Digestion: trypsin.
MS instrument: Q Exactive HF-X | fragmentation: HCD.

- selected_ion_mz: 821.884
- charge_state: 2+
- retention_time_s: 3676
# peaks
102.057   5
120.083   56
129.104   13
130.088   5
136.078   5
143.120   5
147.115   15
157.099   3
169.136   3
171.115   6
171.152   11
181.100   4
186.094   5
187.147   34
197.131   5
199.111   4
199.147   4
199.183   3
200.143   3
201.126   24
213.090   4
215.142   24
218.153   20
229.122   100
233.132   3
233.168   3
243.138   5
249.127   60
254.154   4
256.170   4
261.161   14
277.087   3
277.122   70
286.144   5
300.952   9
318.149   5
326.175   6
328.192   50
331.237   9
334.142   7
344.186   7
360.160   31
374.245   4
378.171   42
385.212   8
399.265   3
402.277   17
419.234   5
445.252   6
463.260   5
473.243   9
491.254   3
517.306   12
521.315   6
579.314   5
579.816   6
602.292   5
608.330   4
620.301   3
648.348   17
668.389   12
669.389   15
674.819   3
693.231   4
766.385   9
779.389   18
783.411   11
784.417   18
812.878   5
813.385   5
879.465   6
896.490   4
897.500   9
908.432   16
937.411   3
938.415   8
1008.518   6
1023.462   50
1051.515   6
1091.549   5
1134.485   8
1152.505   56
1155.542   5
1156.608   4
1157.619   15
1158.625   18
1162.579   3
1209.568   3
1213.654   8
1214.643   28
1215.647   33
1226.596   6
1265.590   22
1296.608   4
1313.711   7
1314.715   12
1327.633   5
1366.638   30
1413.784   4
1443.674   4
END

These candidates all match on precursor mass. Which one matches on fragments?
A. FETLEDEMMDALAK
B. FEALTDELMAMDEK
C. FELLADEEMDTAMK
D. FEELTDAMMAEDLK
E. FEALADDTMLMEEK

Choice A (FETLEDEMMDALAK). Match counts for b and y ions: 16 for A, 3 for B, 3 for C, 7 for D and 3 for E.

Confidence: 99%
Interpreted peaks: 147.12 = y1; 218.15 = y2; 331.24 = y3; 402.28 = y4; 517.31 = y5; 648.35 = y6; 779.39 = y7; 908.43 = y8; 1023.46 = y9; 1152.51 = y10; 1265.59 = y11; 1366.64 = y12; 277.12 = b2; 378.17 = b3; 491.25 = b4; 620.30 = b5; 129.10 = y1-H2O; 130.09 = y1-NH3; 200.14 = y2-H2O; 201.13 = y2-NH3; 1134.49 = y10-H2O; 674.82 = y12-H2O++; 360.16 = b3-H2O; 473.24 = b4-H2O; 602.29 = b5-H2O; 249.13 = a2; 463.26 = a4; 812.88 = precursor-H2O++; 187.15 = internal TL-CO; 197.13 = internal TL-H2O; 215.14 = internal TL; 243.14 = internal LE; 256.17 = internal ALA; 326.18 = internal ETL-H2O; 344.19 = internal ETL; 102.06 = imm. E; 120.08 = imm. F; 813.39 = precursor-H2O++ 13C